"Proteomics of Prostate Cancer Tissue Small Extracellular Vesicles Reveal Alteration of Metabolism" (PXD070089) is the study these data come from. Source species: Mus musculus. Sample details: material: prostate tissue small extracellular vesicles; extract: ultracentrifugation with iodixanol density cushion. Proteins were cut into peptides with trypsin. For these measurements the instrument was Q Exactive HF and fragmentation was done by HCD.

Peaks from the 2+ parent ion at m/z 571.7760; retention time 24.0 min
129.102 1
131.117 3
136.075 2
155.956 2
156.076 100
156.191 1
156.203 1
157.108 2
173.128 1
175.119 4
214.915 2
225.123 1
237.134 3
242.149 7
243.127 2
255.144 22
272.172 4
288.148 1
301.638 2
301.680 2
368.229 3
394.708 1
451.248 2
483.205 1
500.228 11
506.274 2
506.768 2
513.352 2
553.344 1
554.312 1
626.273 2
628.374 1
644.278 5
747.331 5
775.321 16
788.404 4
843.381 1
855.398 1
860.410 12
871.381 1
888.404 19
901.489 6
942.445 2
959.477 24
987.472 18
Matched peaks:
156.076,y1
237.134,y2-H2O
255.144,y2
288.148,b2
368.229,y3
483.205,b4-NH3
500.228,b4
626.273,b6-H2O
644.278,b6
775.321,b7
855.398,y8
860.410,a8
871.381,b8-NH3
888.404,b8
959.477,a9
987.472,b9
Candidate sequences:
1) RMPDGSMLVH (99%)
Elemental formula: C47H79N15O14S2
Calculated mass: 1141.5372 Da
Explained intensity: 78%
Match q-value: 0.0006
Observed mass: 1141.537 Da
Specificity: one end was not made by the enzyme
Residues the ladder does not order: R1-M2, P3-D4, G5-S6